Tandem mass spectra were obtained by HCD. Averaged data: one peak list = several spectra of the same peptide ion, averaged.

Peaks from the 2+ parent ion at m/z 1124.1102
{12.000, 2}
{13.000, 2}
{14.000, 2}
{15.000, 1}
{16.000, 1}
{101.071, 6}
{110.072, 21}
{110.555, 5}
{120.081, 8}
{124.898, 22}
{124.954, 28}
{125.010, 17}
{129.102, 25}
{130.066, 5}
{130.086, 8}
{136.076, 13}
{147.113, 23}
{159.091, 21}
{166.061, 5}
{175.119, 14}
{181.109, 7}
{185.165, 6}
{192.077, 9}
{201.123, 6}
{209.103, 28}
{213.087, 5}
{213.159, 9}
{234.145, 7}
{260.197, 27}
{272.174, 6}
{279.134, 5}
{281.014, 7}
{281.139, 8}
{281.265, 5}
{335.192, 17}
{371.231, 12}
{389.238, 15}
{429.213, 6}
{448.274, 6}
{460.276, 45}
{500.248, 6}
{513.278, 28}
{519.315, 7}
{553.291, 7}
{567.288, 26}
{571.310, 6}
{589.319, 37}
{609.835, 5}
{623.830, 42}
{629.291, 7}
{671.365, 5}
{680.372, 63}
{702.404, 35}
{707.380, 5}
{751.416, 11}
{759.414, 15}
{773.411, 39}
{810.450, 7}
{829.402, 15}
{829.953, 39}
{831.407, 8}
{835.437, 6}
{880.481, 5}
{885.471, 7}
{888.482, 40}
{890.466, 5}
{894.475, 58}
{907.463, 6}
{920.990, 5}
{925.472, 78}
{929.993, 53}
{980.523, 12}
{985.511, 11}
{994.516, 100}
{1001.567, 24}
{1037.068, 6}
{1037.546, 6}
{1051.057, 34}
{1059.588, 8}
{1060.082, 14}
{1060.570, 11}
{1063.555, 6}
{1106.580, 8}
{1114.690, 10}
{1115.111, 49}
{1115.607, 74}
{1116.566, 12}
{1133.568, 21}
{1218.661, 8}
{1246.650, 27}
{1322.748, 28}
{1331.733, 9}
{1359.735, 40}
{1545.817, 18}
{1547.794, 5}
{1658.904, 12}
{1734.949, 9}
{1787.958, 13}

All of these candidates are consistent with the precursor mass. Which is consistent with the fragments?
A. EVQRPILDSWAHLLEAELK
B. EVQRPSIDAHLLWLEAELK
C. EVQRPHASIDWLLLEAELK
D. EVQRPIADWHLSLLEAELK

B; EVQRPSIDAHLLWLEAELK. Matched b and y ions: 18 for A, 29 for B, 21 for C and 18 for D.

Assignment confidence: 99%
Fragment assignments: Q immonium at 101.071 | H immonium at 110.072 | y1-18 at 129.102 | y1-17 at 130.086 | y1 at 147.113 | W immonium at 159.091 | internal AH-28 at 181.109 | a2 at 201.123 | internal AH at 209.103 | y2 at 260.197 | y3-18 at 371.231 | y3 at 389.238 | internal WLE at 429.213 | y4 at 460.276 | internal WLEA at 500.248 | b4 at 513.278 | b10(2+) at 567.288 | y5-18 at 571.310 | y5 at 589.319 | b11(2+) at 623.830 | b12-18(2+) at 671.365 | b12(2+) at 680.372 | y6 at 702.404 | b13(2+) at 773.411 | b7 at 810.450 | b14(2+) at 829.953 | b15-18(2+) at 885.471 | y7 at 888.482 | b15(2+) at 894.475 | b8-18 at 907.463 | b16-18(2+) at 920.990 | b8 at 925.472 | b16(2+) at 929.993 | b17-18(2+) at 985.511 | b17(2+) at 994.516 | y8 at 1001.567 | b18(2+) at 1051.057 | y18(2+) at 1059.588 | y18(2+) 13C at 1060.082 | y18(2+) 13C2 at 1060.570 | p-18(2+) at 1115.111 | p-18(2+) 13C at 1115.607 | b10 at 1133.568 | a11 at 1218.661 | b11 at 1246.650 | y11 at 1322.748 | a12 at 1331.733 | b12 at 1359.735 | b13 at 1545.817 | b14 at 1658.904 | y15 at 1734.949 | b15 at 1787.958